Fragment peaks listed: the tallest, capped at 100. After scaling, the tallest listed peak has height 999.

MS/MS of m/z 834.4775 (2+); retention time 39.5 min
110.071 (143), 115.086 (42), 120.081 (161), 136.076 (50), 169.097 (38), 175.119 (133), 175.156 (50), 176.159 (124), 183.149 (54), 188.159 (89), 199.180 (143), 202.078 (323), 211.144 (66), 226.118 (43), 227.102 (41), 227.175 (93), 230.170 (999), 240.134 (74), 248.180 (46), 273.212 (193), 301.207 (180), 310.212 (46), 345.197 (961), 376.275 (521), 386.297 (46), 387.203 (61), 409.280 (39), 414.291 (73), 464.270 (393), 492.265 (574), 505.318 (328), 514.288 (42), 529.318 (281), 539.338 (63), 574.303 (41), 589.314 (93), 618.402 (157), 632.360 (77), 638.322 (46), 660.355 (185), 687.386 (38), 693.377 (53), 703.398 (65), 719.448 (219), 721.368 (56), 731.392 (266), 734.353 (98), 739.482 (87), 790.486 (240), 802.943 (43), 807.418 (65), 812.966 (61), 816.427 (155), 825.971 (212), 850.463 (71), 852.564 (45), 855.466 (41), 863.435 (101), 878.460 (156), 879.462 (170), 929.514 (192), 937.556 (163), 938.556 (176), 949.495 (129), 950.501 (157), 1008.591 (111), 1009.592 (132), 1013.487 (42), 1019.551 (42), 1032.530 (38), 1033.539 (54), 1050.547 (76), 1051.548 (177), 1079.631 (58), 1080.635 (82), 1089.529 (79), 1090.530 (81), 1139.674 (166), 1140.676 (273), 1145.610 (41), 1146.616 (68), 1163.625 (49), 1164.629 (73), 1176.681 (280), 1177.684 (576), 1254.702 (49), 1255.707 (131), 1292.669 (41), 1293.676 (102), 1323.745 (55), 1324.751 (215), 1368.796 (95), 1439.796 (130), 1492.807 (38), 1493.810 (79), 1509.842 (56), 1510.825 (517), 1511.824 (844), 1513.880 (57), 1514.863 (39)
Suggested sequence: [TMT6plex]-DFPAAFATIEK[TMT6plex]
Est. probability: 99%
Elemental formula: C73[13C]8H124N14[15N]2O21
Monoisotopic mass: 1666.9336 Da
Mass error: +4.1 ppm
Intensity explained: 47%
Bonds covered: 10 of 10
Neutral mass: 1666.940 Da
Residues the ladder does not order: none
Peaks accounted for: {"F immonium": 120.081, "cleaved tag": 230.170, "int PAA": 240.134, "b1": 345.197, "y1": 376.275, "int FPAA": 387.203, "a2": 464.270, "b2": 492.265, "y2": 505.318, "b3": 589.314, "y3": 618.402, "a4": 632.360, "b4": 660.355, "a5": 703.398, "y4": 719.448, "b5": 731.392, "y5": 790.486, "a6": 850.463, "b6": 878.460, "b6 M+1": 879.462, "y6": 937.556, "y6 M+1": 938.556, "b7": 949.495, "y7": 1008.591, "y7 M+1": 1009.592, "b8-H2O": 1032.530, "b8": 1050.547, "y8": 1079.631, "b9-H2O": 1145.610, "b9": 1163.625, "y9": 1176.681, "b10": 1292.669, "y10": 1323.745}

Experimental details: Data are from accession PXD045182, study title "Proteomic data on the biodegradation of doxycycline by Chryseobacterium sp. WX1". Source species: Chryseobacterium sp. P567. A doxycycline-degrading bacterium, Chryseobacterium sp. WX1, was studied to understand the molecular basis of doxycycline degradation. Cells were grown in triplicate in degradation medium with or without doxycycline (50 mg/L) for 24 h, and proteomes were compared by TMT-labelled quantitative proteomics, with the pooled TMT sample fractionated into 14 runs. Sample details: strain: WX1; material: cells; time: 24 h; medium: doxycycline degradation medium. enzyme=trypsin. Fragmentation by HCD; spectra measured on Orbitrap Exploris 480.